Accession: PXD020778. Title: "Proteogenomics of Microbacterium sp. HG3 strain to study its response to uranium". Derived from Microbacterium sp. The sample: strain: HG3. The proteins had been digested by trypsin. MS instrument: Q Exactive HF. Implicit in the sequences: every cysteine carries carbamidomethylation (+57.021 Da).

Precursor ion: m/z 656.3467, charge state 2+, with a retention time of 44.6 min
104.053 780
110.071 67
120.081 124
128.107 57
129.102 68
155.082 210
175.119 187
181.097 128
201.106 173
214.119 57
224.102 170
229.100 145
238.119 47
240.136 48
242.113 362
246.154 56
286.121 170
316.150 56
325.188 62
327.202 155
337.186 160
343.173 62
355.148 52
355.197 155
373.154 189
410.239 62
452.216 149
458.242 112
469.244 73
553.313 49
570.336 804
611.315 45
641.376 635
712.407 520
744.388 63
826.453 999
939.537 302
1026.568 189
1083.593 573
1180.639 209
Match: MPGSLNAAPLNAR, probability 0.99
Mods: none
Formula: C55H94N18O17S
Explained intensity: 84%
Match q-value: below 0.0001
Assigned peaks: 175.119: y1, 246.154: y2, 570.336: y5, 641.376: y6, 712.407: y7, 826.453: y8, 939.537: y9, 1026.568: y10, 1083.593: y11, 1180.639: y12, 229.100: b2, 286.121: b3, 373.154: b4, 343.173: y3-NH3, 553.313: y5-NH3, 201.106: a2, 155.082: int(PG), 224.102: int(PGS-H2O), 240.136: int(AAP), 242.113: int(PGS), 325.188: int(PLN), 355.197: int(PGSL), 469.244: int(PGSLN), 104.053: imm M